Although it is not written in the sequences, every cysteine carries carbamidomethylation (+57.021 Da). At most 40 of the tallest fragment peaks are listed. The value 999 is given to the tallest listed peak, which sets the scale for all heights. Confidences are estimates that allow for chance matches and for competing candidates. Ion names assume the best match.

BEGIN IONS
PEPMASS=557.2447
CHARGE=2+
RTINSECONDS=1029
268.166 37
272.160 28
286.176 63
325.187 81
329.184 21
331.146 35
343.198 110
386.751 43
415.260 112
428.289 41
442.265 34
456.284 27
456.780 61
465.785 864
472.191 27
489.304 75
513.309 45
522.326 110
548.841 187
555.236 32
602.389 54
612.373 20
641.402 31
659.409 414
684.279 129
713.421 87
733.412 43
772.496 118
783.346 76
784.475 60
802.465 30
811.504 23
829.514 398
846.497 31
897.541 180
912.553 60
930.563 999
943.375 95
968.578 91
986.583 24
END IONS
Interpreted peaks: y4 (555.236), y5 (684.279), y6 (783.346), y7 (943.375), y7²⁺ (472.191), b3 (331.146)
Match: GICVECYGR (prob. 90%)
Formula: C45H72N14O15S2; Precursor mass error: +0.5 ppm; Bond coverage: 4 of 8; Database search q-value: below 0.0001; Protein: DNA-directed RNA polymerase subunit beta' (rpoC, Q1D7U2); Precursor neutral mass: 1112.475 Da

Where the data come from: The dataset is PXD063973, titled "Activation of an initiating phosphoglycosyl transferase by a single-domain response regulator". The sample material stems from Myxococcus xanthus DK 1622. Recorded for this sample: strain: DK1622 background; material: cells. The sample was digested using trypsin. Instrument: Orbitrap Exploris 480, HCD.